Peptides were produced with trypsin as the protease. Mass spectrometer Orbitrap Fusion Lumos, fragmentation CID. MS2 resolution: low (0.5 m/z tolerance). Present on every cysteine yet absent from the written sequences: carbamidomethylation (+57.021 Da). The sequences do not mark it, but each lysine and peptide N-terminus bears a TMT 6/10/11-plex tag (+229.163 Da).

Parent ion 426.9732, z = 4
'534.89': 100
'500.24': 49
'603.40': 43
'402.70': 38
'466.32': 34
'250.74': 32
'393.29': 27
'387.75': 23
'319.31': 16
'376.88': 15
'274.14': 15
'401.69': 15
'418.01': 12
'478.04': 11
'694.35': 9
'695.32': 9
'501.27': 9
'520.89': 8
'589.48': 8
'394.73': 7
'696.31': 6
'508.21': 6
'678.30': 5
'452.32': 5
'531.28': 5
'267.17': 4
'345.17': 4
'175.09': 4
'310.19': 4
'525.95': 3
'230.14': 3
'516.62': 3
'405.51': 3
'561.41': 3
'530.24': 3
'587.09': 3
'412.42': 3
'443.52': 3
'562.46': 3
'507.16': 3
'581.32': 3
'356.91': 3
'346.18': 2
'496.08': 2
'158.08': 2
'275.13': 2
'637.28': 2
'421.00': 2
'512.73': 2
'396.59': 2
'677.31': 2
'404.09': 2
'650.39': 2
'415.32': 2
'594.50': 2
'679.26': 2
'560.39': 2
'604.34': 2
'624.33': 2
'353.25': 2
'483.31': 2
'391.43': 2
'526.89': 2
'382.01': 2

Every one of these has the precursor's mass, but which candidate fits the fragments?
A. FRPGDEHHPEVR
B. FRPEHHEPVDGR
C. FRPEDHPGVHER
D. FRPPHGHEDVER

Selected: A, FRPGDEHHPEVR.

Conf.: 99%
Peak labels: 175.09 (y1+) | 250.74 (y4++) | 274.14 (y2+) | 319.31 (y5++) | 387.75 (y6++) | 401.69 (b5++) | 402.70 (b8+++) | 452.32 (y7++) | 466.32 (b6++) | 478.04 (b10+++) | 500.24 (y4+) | 501.27 (y4+ isotope) | 534.89 (b7++) | 603.40 (b8++) | 637.28 (y5+)